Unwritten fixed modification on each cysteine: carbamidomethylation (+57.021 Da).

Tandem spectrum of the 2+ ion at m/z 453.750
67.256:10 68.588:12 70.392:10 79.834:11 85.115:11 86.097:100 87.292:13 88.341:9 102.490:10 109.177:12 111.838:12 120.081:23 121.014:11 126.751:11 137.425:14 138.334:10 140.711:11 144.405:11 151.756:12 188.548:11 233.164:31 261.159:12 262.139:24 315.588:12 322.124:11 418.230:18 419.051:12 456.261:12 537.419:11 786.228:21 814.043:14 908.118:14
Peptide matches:
  IFLDGVDK (good, 90%)
Theoretical neutral mass: 905.4858 Da
Bond coverage: 3 of 7
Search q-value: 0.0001
Annotation: 262.139 [y(2)], 418.230 [y(4)], 261.159 [b(2)], 233.164 [a(2)], 86.097 [immonium L/I], 120.081 [immonium F]

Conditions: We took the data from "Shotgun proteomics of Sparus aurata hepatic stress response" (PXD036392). This one is from Sparus aurata. Sample details: material: liver; trial: hypoxia; time: 48 h. The protein sample was treated with trypsin for digestion. Instrument: Q Exactive.